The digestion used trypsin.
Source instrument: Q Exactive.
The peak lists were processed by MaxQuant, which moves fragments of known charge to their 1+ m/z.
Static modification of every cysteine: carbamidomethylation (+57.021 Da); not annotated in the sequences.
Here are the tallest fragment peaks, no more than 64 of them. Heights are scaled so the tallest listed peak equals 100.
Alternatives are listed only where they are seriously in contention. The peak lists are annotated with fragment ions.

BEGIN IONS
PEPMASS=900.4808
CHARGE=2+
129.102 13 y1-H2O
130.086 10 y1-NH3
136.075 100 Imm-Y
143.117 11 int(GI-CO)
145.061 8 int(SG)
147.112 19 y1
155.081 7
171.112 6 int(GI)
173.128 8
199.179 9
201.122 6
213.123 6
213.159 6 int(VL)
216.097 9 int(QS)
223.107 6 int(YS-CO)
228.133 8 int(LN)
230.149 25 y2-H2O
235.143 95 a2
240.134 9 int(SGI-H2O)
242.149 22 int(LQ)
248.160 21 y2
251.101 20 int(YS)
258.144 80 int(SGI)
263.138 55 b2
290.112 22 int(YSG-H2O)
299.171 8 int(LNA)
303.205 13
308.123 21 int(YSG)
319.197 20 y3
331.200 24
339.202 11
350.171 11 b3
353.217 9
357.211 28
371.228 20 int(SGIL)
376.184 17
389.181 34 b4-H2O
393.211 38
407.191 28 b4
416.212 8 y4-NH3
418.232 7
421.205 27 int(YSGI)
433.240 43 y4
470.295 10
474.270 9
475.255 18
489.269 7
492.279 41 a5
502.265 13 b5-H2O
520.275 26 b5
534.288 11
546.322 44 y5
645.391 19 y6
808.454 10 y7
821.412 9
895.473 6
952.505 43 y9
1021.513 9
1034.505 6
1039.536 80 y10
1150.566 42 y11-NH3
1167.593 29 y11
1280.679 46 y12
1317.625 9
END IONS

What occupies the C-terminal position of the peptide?
K = lysine.

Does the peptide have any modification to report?
No modification to report.

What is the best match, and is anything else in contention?
* VYSGILQSGSYVLNATK 0.99

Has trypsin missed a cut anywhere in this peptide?
No missed sites.